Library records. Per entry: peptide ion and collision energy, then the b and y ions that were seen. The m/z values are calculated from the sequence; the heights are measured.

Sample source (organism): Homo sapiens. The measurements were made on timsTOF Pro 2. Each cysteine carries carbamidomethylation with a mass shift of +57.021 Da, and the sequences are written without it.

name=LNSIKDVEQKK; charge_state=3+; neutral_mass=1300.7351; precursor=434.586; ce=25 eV
         m/z            I   Annotation
======================================
    228.1343           11        b(2)+
    275.2078           21        y(2)+
    315.1663           18        b(3)+
    316.1923           11       y(5)++
    403.2664            9        y(3)+
    437.7533           46       y(7)++
    494.2953           12       y(8)++
    532.3090           42        y(4)+
    537.8113          100       y(9)++
    578.3220           28      b(10)++
    594.8328           67      y(10)++
    631.3774           22        y(5)+
    671.3723           37        b(6)+
    746.4043           38        y(6)+
    770.4407           22        b(7)+
    874.4993           35        y(7)+
    899.4833            7        b(8)+
    987.5833            4        y(8)+
   1074.6154           14        y(9)+

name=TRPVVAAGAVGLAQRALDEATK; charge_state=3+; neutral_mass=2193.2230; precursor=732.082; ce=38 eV
         m/z            I   Annotation
======================================
    248.1605           31        y(2)+
    258.1561           15        b(2)+
    312.6950           11       b(6)++
    319.1976           43        y(3)+
    348.2136           20       b(7)++
    355.2088           13        b(3)+
    376.7243           16       b(8)++
    412.2429           14       b(9)++
    448.2402           77        y(4)+
    454.2773           10        b(4)+
    461.7771           15      b(10)++
    490.2878           14      b(11)++
    516.2776            7       y(9)++
    546.8298           14      b(12)++
    551.7962           14      y(10)++
    553.3456           12        b(5)+
    563.2672           21        y(5)+
    582.3484           15      b(13)++
    608.3383            7      y(11)++
    624.3828            9        b(6)+
    636.8489           12      y(12)++
    646.3777           42      b(14)++
    676.3512           12        y(6)+
    686.3832           15      y(13)++
    695.4199           10        b(7)+
    721.9017           10      y(14)++
    724.4282           15      b(15)++
    747.3883           15        y(7)+
    750.4125            6      y(15)++
    752.4413           24        b(8)+
    759.9468           20      b(16)++
    785.9310            9      y(16)++
    816.4888           36      b(17)++
    821.4496           14      y(17)++
    823.4785           48        b(9)+
    870.9838           16      y(18)++
    874.0023           45      b(18)++
    903.4894           16        y(8)+
    922.5469            9       b(10)+
    938.5236           52      b(19)++
    969.0444          100      y(20)++
    974.0422           73      b(20)++
    979.5684           10       b(11)+
   1024.5660           38      b(21)++
   1031.5480           11        y(9)+
   1092.6525            9       b(12)+
   1102.5851           12       y(10)+
   1163.6896           11       b(13)+
   1215.6692            5       y(11)+
   1272.6907           11       y(12)+
   1291.7480            6       b(14)+
   1371.7590            5       y(13)+
   1442.7961           10       y(14)+
   1641.8918            7       y(17)+

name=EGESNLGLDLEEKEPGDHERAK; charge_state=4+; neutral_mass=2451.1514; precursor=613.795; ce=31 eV
         m/z            I   Annotation
======================================
    503.2936           41        y(4)+
    517.1889           47        b(5)+
    519.7518           36       y(9)++
    583.7993           40      y(10)++
    630.2729           23        b(6)+
    640.3525           23        y(5)+
    648.3206           24      y(11)++
    712.8419          100      y(12)++
    755.3795           24        y(6)+
    772.3597           62      b(14)++
    826.8973           49      y(14)++
    883.4394           47      y(15)++
    909.4537            4        y(8)+
    911.9501           99      y(16)++
    915.4054           25        b(9)+
    968.4922           24      y(17)++
   1038.4963           10        y(9)+

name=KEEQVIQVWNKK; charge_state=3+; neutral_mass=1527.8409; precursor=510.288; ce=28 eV
         m/z            I   Annotation
======================================
    258.1266           28       b(4)++
    275.2078           27        y(2)+
    387.1874           21        b(3)+
    389.2507           25        y(3)+
    428.2322           26       b(7)++
    458.2742            5       y(7)++
    515.2460           23        b(4)+
    575.3300           40        y(4)+
    614.3144           69        b(5)+
    636.3589           21      y(10)++
    674.3984          100        y(5)+
    691.8750           34      b(11)++
    700.8802           26      y(11)++
    727.3985           28        b(6)+
    802.4570           59        y(6)+
    855.4570           18        b(7)+
    915.5411           19        y(7)+
    954.5255           20        b(8)+
   1014.6095            5        y(8)+
   1140.6047           15        b(9)+